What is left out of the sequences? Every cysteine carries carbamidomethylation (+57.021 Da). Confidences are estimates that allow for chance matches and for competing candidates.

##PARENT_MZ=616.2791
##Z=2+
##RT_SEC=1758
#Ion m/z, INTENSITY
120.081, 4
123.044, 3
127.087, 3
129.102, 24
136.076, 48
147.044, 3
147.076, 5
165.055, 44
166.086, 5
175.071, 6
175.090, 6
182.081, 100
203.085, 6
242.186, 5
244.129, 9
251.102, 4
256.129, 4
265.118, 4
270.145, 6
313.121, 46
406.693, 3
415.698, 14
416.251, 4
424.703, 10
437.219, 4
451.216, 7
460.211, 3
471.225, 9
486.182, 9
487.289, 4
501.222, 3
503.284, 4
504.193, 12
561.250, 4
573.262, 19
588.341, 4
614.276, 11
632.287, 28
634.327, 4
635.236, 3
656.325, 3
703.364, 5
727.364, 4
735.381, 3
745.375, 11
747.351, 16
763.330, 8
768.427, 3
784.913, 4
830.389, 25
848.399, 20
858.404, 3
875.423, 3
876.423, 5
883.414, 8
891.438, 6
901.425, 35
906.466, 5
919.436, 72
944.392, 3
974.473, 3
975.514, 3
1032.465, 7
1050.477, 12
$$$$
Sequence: SSLKSEDTAMY 0.99
Modified residues: none
Chemical formula: C51H82N12O21S
Calculated mass: 1230.5438 Da
Error: -0.1 ppm
Cleavages seen: 7 of 10
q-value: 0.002
Observed mass: 1230.544 Da
Residues whose order the peaks leave open: L3-K4, E6-D7
Fragment assignments: y1 = 182.08, b9 = 919.44, imm Y = 136.08, y2 = 313.12, b9-18 = 901.43, b8-18 = 830.39, b8 = 848.40, b7 = 747.35, b8-18^2 = 415.70, b10 = 1050.48, b8^2 = 424.70, b10-18 = 1032.47, b9-18^2 = 451.22, b3-18 = 270.15, a9 = 891.44, b2 = 175.07, internal-AM = 203.09, internal-AM-28 = 175.09, a2 = 147.08, internal-LK = 242.19, b4 = 416.25, b5 = 503.28

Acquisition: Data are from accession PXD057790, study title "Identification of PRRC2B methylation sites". Source organism: Homo sapiens. Conditions of this sample: strain: HEK 293T; extract: chymotrypsin digest. Protease: chymotrypsin. The instrument was Q Exactive, and the fragmentation method was HCD.